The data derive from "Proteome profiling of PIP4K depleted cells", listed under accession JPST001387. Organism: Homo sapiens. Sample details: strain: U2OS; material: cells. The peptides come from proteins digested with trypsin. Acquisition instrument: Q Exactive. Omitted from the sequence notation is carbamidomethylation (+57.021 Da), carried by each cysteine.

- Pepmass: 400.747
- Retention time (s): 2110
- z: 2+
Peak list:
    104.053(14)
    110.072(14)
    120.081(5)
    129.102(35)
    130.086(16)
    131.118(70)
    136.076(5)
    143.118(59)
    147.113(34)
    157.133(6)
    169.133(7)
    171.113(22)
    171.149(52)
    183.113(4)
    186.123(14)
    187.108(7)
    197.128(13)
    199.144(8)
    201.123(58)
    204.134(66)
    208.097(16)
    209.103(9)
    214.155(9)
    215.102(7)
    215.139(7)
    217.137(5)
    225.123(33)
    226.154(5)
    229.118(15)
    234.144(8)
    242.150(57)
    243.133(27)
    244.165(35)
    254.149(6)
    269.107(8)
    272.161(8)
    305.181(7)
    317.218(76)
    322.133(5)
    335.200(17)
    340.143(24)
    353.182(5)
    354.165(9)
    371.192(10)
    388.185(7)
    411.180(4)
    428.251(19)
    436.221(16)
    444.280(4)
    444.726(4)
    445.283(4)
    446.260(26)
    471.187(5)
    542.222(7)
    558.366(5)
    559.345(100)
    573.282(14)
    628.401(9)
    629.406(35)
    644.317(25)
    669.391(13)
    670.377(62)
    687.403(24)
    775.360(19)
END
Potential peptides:
#1 LQIELGK, probability 50%
#2 LQIEIGK, probability 50%
Leucine and isoleucine cannot be told apart here.
Ion assignments, taking the likeliest candidate: 129.10 = y1-H2O; 130.09 = y1-NH3; 143.12 = internal LG-CO; 147.11 = y1; 171.11 = internal LG; 186.12 = y2-H2O; 187.11 = y2-NH3; 204.13 = y2; 214.16 = a2; 215.14 = internal IE-CO; 225.12 = b2-NH3; 242.15 = b2; 243.13 = internal IE; 317.22 = y3; 335.20 = y6-H2O 2+; 353.18 = internal QIE-H2O; 371.19 = internal QIE; 428.25 = y4-H2O; 446.26 = y4; 559.35 = y5; 669.39 = y6-H2O; 670.38 = y6-NH3; 687.40 = y6
Further peaks fit a co-eluting peptide: VVDLMAHMASK (3+, m/z 401.21): 199.14 = b2; 234.14 = y2; 305.18 = y3; 436.22 = y4; 573.28 = y5; 644.32 = y6; 775.36 = y7